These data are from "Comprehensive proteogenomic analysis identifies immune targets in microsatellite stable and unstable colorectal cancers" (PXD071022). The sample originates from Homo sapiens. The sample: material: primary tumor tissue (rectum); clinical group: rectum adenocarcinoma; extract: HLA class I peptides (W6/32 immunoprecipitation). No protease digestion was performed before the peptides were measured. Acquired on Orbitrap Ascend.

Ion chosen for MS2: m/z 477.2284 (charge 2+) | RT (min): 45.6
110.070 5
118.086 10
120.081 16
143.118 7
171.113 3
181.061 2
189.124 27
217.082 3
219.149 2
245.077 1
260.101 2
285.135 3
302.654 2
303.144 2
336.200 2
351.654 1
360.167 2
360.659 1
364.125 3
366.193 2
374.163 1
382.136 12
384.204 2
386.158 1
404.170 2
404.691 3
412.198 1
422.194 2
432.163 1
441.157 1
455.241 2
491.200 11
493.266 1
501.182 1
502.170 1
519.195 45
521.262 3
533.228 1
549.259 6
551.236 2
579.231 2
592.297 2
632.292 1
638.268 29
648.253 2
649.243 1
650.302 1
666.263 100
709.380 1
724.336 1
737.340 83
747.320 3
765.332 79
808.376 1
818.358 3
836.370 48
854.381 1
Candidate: DEHHFVAV, 99%
Modified residues: none
Elemental formula: C43H60N12O13
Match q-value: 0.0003
Species: Homo sapiens
Residues whose order the peaks leave open: D1-E2
Ions assigned:
118.086  y1
189.124  y2
709.380  y6
245.077  b2
382.136  b3
519.195  b4
260.101  b4++
666.263  b5
765.332  b6
836.370  b7
171.113  y2-H2O
364.125  b3-H2O
501.182  b4-H2O
648.253  b5-H2O
747.320  b6-H2O
374.163  b6-H2O++
818.358  b7-H2O
217.082  a2
491.200  a4
638.268  a5
737.340  a6
808.376  a7
285.135  internal-HF
384.204  internal-HFV
386.158  internal-EHH-H2O
404.170  internal-EHH
422.194  internal-HHF
455.241  internal-HFVA
521.262  internal-HHFV
551.236  internal-EHHF
110.070  imm. H
120.081  imm. F